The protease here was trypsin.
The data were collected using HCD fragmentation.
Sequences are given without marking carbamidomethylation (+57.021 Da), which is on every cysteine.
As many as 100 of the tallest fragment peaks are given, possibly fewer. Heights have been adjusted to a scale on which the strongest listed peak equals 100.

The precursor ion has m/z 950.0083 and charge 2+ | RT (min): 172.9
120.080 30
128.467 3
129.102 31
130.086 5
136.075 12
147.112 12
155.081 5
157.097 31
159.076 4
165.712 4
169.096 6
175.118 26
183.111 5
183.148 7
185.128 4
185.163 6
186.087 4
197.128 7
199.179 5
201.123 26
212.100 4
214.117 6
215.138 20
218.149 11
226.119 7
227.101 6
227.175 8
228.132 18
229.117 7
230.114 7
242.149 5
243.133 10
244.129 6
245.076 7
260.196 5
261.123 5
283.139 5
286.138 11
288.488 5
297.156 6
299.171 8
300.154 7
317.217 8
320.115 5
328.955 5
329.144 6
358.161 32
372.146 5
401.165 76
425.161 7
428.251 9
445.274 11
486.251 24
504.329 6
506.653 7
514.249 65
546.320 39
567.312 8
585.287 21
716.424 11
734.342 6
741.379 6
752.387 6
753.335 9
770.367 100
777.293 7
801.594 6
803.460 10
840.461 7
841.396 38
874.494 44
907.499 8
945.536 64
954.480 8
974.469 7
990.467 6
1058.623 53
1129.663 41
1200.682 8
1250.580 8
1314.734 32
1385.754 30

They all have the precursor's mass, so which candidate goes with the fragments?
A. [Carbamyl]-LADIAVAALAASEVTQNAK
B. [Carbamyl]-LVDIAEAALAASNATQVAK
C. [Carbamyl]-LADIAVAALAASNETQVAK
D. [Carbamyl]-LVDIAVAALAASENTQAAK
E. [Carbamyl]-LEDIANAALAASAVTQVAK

E, namely [Carbamyl]-LEDIANAALAASAVTQVAK. Series b and y, matched ions: 4 for A, 6 for B, 7 for C, 4 for D and 22 for E.

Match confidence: 99%
Peaks accounted for: 770.37 -> b_7; 401.17 -> b_3; 514.25 -> b_4; 945.54 -> y_10; 1058.62 -> y_11; 874.49 -> y_9; 1129.66 -> y_12; 546.32 -> y_5; 841.40 -> b_8; 1314.73 -> y_14; 358.16 -> int(EDI); 129.10 -> a_1; 157.10 -> b_1; 1385.75 -> y_15; 201.12 -> y_2-NH3; 486.25 -> a_4; 585.29 -> b_5; 228.13 -> int(QV); 147.11 -> y_1; 286.14 -> b_2; 445.27 -> y_4; 218.15 -> y_2; 716.42 -> y_7; 803.46 -> y_8; 428.25 -> y_4-NH3; 753.34 -> b_7-NH3; 1200.68 -> y_13; 299.17 -> int(IAN); 954.48 -> b_9; 317.22 -> y_3; 245.08 -> int(ED); 229.12 -> int(DI); 300.15 -> int(DIA); 230.11 -> int(TQ); 130.09 -> y_1-NH3; 212.10 -> int(TQ-H2O); 186.09 -> int(AN); 185.13 -> int(IA); 159.08 -> int(AS)